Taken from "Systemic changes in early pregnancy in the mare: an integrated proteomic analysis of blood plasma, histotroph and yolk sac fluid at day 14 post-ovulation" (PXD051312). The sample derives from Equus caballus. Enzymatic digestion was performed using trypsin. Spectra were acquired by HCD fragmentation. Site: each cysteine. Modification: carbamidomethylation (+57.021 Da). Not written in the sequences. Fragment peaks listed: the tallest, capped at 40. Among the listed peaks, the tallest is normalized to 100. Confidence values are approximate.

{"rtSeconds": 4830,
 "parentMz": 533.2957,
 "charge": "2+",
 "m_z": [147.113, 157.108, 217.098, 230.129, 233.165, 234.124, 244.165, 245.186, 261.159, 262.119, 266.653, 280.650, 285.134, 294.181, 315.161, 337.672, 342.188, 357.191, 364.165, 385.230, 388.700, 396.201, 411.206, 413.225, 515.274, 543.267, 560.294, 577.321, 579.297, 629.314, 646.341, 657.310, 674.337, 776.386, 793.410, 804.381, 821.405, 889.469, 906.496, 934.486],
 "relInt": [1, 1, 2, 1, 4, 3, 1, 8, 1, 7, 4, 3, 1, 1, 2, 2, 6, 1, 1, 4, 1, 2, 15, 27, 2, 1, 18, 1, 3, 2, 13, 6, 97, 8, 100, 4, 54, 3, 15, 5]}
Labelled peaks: y2 at 245.186, b3 at 342.188, b4 at 413.225, b5 at 560.294, b5++ at 280.650, b6 at 674.337, b6++ at 337.672, b7 at 821.405, b7++ at 411.206, b8 at 934.486, b4-NH3 at 396.201, b5-NH3 at 543.267, b6-NH3 at 657.310, b7-NH3 at 804.381, a4 at 385.230, a6 at 646.341, a7 at 793.410, a8 at 906.496, int FL-CO at 233.165, int FN-CO at 234.124, int FL at 261.159, int FN at 262.119
Top hit: RGQAFNFLL
Confidence: 0.99
Could also be: nothing close
Elemental formula: C50H76N14O12; Theoretical neutral mass: 1064.5767 Da; Explained intensity: 91%; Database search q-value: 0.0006; Organism: Equus caballus; Measured neutral mass: 1064.577 Da; Specificity: one end was not made by the enzyme; Order not fixed by the main ion series: R1-Q3